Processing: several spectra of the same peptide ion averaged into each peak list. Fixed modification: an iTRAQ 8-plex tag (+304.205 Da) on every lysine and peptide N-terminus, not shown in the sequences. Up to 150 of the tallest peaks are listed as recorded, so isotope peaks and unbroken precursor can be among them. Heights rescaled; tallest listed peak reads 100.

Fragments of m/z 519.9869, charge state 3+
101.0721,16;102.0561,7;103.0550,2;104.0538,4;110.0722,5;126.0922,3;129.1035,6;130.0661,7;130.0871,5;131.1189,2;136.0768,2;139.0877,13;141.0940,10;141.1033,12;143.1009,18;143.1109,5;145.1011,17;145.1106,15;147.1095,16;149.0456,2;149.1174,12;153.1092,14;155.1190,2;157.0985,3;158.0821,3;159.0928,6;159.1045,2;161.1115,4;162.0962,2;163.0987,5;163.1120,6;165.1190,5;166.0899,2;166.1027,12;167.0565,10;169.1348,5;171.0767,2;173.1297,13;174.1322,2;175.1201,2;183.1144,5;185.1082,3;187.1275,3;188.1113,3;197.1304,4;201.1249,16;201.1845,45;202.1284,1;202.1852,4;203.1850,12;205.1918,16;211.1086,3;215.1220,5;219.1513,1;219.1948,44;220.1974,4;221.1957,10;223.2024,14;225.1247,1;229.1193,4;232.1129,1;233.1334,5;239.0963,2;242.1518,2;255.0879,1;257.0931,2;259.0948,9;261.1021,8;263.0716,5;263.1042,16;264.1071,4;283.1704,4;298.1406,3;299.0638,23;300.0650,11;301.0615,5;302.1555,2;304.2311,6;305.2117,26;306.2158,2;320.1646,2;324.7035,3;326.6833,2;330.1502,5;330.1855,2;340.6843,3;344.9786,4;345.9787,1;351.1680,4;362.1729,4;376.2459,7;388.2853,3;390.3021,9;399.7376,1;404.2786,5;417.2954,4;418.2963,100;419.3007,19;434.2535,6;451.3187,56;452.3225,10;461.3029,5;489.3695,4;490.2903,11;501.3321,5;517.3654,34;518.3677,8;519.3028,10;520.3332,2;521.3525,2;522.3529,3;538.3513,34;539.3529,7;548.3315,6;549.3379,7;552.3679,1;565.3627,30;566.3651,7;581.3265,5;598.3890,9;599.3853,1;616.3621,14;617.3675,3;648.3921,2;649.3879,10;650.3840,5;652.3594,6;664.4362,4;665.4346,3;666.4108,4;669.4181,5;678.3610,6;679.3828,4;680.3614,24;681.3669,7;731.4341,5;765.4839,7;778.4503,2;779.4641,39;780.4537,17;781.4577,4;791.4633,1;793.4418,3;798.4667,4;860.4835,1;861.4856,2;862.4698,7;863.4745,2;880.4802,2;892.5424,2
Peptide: LVFDLQSK
Chance of being right: 0.99
Modifications: only the fixed ones
Explained intensity: 32%
Bonds covered: 7 of 7
Stretches of unproven order: none
Explained peaks:
mz,ion
418.2963,b1
451.3187,y1
779.4641,b4
517.3654,b2
538.3513,y2
305.2117,intact tag
419.3007,b1 isotope
101.0721,immonium Q
452.3225,y1 isotope
649.3879,y3-NH3
390.3021,a1
518.3677,b2 isotope
539.3529,y2 isotope
650.3840,y3-NH3 isotope
489.3695,a2
362.1729,internal VFD
664.4362,b3
666.4108,y3
324.7035,y3-H2O++
665.4346,b3 isotope
892.5424,b5
648.3921,y3-H2O
306.2158,intact tag isotope
520.3332,y2-H2O

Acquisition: The sample was taken from Escherichia coli. Ion dissociation was performed by HCD.